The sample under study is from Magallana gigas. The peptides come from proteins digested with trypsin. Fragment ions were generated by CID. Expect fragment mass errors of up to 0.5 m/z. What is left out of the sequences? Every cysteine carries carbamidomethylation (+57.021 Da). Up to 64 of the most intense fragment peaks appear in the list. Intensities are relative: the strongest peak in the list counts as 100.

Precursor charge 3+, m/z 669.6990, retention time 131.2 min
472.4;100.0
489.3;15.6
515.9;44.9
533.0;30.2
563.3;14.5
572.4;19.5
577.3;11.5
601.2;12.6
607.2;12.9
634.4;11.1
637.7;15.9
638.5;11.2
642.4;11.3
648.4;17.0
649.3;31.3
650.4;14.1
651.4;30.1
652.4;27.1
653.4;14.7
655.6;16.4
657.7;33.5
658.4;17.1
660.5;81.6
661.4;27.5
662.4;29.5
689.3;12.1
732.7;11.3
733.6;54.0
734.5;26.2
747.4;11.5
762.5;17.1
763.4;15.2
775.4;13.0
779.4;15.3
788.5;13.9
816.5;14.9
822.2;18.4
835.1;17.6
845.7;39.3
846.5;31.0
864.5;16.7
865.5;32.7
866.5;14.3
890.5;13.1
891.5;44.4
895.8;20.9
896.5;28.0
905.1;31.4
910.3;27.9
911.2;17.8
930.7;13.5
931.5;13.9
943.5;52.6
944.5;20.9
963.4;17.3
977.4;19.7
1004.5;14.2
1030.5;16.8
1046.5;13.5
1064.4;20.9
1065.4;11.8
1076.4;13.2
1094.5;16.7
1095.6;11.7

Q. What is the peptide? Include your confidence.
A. VVSQYSSLLSPLAVDAVMK 0.99

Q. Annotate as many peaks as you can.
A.
m/z 472.4: y9^2
m/z 489.3: b9^2
m/z 515.9: y10^2
m/z 533.0: b10^2
m/z 563.3: y5
m/z 572.4: y11^2 or b11-18^2
m/z 577.3: b5
m/z 662.4: y6
m/z 733.6: y7
m/z 734.5: y7 13C
m/z 864.5: b8
m/z 865.5: b17^2
m/z 905.1: y17^2
m/z 943.5: y9
m/z 944.5: y9 13C
m/z 977.4: b9
m/z 1030.5: y10
m/z 1064.4: b10
m/z 1065.4: b10 13C

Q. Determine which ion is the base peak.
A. The peak at m/z 472.4 is y9^2: the last 9 residues (PLAVDAVMK), charge 2+.